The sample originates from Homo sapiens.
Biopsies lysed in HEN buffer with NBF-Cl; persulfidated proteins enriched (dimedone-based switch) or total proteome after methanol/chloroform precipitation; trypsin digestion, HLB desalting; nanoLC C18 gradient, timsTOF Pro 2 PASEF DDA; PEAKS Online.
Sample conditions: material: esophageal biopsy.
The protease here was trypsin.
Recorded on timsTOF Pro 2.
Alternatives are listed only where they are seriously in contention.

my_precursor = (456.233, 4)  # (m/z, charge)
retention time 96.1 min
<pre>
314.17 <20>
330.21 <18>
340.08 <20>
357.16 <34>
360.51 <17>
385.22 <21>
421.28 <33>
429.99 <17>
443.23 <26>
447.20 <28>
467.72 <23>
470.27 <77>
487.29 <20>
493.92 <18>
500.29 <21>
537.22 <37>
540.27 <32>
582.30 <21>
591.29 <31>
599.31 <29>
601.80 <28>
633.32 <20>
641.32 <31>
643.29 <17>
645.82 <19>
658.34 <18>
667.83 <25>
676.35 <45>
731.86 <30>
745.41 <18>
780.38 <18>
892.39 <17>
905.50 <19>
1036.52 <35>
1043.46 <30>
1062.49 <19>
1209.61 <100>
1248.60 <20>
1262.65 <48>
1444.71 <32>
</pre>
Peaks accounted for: no assignments
Match: unknown